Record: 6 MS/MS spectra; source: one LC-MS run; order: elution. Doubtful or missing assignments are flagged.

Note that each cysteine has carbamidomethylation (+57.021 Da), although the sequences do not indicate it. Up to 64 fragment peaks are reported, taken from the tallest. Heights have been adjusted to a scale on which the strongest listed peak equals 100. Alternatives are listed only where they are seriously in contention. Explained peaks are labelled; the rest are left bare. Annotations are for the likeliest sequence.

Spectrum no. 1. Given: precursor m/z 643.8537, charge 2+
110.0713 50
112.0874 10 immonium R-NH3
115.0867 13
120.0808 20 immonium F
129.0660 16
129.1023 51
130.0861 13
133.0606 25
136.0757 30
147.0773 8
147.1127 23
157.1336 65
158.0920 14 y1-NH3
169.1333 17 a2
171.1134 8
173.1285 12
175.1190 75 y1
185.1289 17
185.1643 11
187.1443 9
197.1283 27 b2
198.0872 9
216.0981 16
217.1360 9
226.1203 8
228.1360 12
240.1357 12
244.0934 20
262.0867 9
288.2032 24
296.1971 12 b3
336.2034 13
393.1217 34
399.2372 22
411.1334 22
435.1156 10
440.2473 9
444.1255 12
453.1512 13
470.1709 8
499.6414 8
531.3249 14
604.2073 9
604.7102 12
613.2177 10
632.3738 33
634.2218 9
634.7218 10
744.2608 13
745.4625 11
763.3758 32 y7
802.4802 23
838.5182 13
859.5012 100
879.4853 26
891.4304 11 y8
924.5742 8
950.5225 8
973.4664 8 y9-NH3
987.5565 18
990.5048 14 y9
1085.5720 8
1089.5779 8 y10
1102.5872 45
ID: VPVVQPSFGAER with an M+1 precursor (prob. 70%)

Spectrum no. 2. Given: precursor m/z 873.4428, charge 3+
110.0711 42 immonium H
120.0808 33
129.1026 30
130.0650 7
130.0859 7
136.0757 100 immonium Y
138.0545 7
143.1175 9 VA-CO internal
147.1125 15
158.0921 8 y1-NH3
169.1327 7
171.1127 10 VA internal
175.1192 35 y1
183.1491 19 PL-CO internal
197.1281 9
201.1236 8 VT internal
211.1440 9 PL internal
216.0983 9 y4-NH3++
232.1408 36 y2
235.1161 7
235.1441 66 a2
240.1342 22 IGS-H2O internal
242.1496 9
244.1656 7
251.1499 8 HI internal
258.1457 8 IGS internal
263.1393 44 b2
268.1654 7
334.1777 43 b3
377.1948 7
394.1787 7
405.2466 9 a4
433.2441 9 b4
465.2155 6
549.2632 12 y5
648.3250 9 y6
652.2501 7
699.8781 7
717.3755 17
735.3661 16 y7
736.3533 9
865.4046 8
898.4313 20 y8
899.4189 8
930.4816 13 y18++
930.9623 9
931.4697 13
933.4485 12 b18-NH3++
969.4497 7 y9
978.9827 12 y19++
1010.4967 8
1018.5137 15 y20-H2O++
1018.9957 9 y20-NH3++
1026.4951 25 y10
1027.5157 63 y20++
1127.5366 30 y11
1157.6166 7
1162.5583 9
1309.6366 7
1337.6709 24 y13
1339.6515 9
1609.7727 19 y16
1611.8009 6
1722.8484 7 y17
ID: YVAVMPPHIGSQPLTGAYSVTTDGR with an M+1 precursor (prob. 99%)
Mods: none | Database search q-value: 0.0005

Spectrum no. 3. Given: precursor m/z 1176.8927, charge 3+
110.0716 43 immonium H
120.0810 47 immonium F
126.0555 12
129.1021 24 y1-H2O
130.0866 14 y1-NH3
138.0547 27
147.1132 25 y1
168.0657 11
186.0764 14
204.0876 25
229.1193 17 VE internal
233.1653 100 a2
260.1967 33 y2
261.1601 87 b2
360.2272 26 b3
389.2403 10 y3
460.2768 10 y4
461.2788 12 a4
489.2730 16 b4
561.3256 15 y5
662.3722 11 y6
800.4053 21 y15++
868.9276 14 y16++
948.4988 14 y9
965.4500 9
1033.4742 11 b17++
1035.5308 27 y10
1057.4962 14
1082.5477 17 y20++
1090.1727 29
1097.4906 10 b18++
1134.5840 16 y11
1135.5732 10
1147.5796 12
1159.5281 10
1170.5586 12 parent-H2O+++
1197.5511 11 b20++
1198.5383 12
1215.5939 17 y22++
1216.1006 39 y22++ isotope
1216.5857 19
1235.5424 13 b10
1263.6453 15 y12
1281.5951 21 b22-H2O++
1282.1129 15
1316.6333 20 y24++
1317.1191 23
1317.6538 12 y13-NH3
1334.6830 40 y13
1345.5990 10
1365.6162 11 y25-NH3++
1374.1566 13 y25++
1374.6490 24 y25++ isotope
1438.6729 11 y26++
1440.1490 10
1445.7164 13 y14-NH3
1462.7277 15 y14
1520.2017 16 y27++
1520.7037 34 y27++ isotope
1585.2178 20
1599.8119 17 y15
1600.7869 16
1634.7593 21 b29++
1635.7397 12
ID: FIVEYEDAMHEAGLWHHQAEVSGTQTTAELK with an M+1 precursor (prob. 99%)
Mods: none | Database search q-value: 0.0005

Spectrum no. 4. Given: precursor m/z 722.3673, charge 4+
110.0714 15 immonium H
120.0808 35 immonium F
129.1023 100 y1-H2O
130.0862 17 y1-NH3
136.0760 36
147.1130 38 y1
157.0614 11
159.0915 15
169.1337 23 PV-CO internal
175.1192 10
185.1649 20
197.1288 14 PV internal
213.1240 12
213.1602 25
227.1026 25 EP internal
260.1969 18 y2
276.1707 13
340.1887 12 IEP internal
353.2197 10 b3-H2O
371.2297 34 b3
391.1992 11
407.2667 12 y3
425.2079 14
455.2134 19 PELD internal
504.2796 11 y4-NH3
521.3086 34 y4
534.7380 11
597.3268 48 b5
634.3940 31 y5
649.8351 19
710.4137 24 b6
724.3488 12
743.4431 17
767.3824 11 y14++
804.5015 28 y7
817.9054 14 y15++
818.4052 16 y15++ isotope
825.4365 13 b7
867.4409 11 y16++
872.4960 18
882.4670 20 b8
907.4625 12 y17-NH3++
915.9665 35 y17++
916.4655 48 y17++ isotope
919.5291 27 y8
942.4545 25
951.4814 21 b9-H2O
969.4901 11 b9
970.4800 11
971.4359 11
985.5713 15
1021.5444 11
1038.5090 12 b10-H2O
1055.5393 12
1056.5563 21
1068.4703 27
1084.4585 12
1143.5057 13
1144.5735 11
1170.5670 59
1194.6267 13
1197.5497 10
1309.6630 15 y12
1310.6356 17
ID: KIEPELDGSSPVTSHDSSTN(deam)GLINFIK (prob. 99%)
Mods: deamidation on N20 | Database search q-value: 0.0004

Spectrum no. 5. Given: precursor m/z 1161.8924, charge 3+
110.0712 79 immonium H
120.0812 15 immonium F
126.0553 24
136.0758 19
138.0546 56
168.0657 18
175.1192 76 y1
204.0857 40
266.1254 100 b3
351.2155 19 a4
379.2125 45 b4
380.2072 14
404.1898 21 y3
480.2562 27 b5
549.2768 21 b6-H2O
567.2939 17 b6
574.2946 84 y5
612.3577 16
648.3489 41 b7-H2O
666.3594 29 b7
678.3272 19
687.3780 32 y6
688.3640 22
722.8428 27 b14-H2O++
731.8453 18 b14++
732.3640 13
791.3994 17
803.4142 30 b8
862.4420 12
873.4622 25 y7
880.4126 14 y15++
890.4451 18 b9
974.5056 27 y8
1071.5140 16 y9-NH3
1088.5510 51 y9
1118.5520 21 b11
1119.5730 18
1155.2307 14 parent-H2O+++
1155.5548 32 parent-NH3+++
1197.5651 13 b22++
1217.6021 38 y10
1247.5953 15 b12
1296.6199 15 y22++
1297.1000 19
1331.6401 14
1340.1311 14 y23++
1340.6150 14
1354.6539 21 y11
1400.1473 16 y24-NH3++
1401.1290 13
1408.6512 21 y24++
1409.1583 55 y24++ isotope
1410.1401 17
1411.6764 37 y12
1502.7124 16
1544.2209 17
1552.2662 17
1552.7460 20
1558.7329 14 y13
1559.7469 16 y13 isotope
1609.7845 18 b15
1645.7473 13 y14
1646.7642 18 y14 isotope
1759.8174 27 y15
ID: AGHLTSVHSVEEQSFINSFGHENTWIGLNDR with an M+2 precursor (prob. 99%)
Mods: none | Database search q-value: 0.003

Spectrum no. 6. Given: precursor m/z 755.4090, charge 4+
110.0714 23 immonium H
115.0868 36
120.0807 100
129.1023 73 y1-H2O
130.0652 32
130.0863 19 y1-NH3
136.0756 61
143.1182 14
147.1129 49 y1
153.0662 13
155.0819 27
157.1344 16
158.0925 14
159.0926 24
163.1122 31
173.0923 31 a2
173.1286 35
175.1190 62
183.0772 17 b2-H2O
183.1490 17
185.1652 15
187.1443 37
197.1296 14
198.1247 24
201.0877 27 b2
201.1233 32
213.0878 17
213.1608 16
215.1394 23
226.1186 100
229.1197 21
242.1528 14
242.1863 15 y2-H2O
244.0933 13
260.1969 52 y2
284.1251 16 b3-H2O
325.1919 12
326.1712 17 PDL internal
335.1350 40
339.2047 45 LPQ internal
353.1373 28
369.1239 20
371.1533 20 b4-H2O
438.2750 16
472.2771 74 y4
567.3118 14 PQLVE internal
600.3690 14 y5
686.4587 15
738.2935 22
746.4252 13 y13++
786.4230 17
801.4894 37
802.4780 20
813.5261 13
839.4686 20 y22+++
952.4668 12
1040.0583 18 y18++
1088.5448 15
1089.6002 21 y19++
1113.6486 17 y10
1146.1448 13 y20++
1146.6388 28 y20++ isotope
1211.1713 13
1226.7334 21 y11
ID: EATSLPQLVEMIVDHQIETGLLKPDLK with an M+1 precursor (prob. 80%) / EATSLPQ(deam)LVEMIVDHQIETGLLKPDLK (prob. 10%)
Deamidation and a 13C precursor both add about 1 Da.

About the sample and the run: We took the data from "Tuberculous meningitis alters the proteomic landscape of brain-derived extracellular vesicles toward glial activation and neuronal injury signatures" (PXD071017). Sample source (organism): Oryctolagus cuniculus. Sample conditions: material: brain-derived extracellular vesicles. Proteins were cut into peptides with trypsin. Instrument used: Orbitrap Exploris 240.